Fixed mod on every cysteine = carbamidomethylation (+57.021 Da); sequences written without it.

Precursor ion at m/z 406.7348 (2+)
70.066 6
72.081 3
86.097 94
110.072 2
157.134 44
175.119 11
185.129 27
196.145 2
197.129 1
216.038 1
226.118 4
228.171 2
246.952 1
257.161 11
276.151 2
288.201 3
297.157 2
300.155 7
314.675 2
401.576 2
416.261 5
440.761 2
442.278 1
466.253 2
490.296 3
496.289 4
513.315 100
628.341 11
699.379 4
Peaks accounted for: 175.12 [y1 +R], 288.20 [y2 +L], 416.26 [y3 +Q], 513.32 [y4 +P], 257.16 [y4²⁺], 628.34 [y5 +D], 314.68 [y5²⁺], 699.38 [y6 +A], 185.13 [b2 +LA], 300.16 [b3 +D], 496.29 [y4-NH3], 157.13 [a2], 226.12 [PQ internal], 70.07 [imm. P], 86.10 [imm. L/I]
Candidate: LADPQLR
Reliability: very high, 99%
Modifications: none
Chemical formula: C35H61N11O11
Calculated monoisotopic mass: 811.4552 Da
Matched intensity: 92%
Backbone bonds with an ion: 6 of 6
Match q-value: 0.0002
Protein: O-succinylbenzoate--CoA ligase (OSB-CoA synthetase) (O-succinylbenzoyl-CoA synthetase) (FRAAL1950, Q0RPD3)
Location: 82-88
Species: Frankia alni
Neutral mass: 811.455 Da

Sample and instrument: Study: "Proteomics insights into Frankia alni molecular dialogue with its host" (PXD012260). Source species: Frankia alni ACN14a. Conditions of this sample: strain: ACN14a. Proteins were cut into peptides with trypsin. MS/MS acquired on Q Exactive.